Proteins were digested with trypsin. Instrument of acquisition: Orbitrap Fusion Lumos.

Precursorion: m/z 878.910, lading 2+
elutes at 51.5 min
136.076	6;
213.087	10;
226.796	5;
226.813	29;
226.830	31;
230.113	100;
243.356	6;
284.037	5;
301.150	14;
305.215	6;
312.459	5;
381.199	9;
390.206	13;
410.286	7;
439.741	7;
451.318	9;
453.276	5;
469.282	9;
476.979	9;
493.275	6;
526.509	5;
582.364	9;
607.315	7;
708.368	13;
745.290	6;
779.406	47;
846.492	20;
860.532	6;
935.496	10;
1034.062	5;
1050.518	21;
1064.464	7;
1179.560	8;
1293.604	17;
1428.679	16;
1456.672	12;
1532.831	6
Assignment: (+304.21)-GMNTAVGDEGGYAPN
Assignment confidence: 99%
Competing matches: -
Modified residues: a TMTpro tag on the N-terminus
Calculated mass: 1755.8059 Da
Backbone bonds with an ion: 10 of 14
Specificity: one end was not made by the enzyme
Fragment matches: 230.113 y2; 779.406 b5; 1050.518 b8; 1293.604 b11; 1428.679 a12; 301.150 y3; 708.368 b4; 1456.672 b12; 213.087 y2-NH3; 935.496 b7; 1179.560 b9; 607.315 b3; 136.076 imm. Y; 305.215 whole tag; 493.275 b2